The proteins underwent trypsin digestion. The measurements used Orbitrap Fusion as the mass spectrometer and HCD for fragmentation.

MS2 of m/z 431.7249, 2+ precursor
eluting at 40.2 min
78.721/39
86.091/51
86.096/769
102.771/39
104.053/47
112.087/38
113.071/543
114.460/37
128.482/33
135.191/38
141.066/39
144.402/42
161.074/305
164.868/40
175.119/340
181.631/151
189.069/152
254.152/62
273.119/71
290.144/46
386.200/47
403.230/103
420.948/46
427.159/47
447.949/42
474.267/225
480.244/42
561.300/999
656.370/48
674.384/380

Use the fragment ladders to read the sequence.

The precursor at m/z 431.7249 with charge 2+ has a neutral mass of 861.435 Da.

For the y series, read from the C-terminus and start from water plus a proton (19.018):
y1 175.119: +156.101 = R
y2 290.144: +115.025 = D
y3 403.230: +113.086 = L/I
y4 474.267: +71.037 = A
y5 561.300: +87.033 = S
y6 674.384: +113.084 = L/I
From: last y ion; to: whole peptide (MH+); difference: 188.06 = a gap consistent with G + M

Reading, N- to C-terminus: [188.06]LSALDR (unresolved stretches are given as masses). L = Leu or Ile.

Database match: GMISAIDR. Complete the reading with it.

Gap 188.06 -> GM (188.062)
The peptide's calculated mass is 861.438 Da.

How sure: 0.99
Fragment annotation: [(86.096, "imm(L/I)"), (104.053, "imm(M)"), (112.087, "imm(R-17)"), (161.074, "a2"), (175.119, "y1"), (189.069, "b2"), (273.119, "y2-17"), (290.144, "y2"), (386.200, "y3-17"), (403.230, "y3"), (474.267, "y4"), (561.300, "y5"), (656.370, "y6-18"), (674.384, "y6")]